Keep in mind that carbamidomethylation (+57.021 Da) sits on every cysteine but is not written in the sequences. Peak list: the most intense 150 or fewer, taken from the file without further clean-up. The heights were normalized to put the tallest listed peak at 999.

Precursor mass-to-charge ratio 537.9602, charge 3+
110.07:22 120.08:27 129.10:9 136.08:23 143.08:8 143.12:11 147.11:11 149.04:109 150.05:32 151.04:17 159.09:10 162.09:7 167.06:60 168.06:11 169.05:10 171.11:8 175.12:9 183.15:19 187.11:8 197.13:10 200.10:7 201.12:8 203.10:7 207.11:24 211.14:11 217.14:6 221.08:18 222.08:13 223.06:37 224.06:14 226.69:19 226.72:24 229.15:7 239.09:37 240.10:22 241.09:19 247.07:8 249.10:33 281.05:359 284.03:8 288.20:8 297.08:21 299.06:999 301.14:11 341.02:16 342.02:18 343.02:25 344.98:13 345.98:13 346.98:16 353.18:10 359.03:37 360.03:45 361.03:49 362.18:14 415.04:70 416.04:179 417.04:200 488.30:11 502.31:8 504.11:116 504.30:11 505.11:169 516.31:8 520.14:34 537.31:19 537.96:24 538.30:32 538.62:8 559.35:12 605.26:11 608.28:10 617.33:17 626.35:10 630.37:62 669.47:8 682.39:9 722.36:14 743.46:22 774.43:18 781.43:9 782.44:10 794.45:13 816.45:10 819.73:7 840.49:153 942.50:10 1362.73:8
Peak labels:
y1 175.12
y2 288.20
y4 516.31
y6 781.43
y8²⁺ 504.30
y11²⁺ 682.39
b2 249.10
b3 362.18
b5 605.26
y5-H2O 626.35
y10-NH3²⁺ 617.33
precursor³⁺ 537.96
immonium H 110.07
Sequence: [Gln->pyro-Glu]-QHLQDLLHQEVLR (tentative, 40%) / ELHSTATQLAADLLK as its M+1 isotope (speculative, 20%)

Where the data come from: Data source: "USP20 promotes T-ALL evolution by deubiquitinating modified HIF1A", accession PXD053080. Origin (species): Homo sapiens. The sample: material: cell lysate immunoprecipitate; genotype: USP20-Flag overexpression; treatment: anti-Flag (USP20-Flag) pull-down. Enzyme used for proteolysis: trypsin. The instrument was Orbitrap Exploris 480. Where isotope peaks gave a fragment's charge, it was converted to its singly charged m/z.